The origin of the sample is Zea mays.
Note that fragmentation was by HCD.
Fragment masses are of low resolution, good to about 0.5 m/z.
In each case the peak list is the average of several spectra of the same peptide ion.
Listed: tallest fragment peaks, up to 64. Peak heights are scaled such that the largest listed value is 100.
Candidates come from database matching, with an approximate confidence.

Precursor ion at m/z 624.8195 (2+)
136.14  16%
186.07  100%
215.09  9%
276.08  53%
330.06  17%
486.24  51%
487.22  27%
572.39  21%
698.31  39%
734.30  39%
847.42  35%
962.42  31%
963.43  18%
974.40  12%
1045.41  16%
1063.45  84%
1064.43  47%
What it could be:
1. GKTDIETIDEK, 0.99
Elemental formula: C52H89N13O22; Calculated mass: 1247.6245 Da; Residues whose order the peaks leave open: G1-K2, E6-D9, E10-K11
Identified fragments:
| m/z | ion |
|---|---|
| 276.08 | y2 |
| 734.30 | y6 |
| 847.42 | y7 |
| 962.42 | y8 |
| 1063.45 | y9 |
| 186.07 | b2 |
| 486.24 | y4-H2O |
| 1045.41 | y9-H2O |
| 963.43 | y8 13C |
| 1064.43 | y9 13C |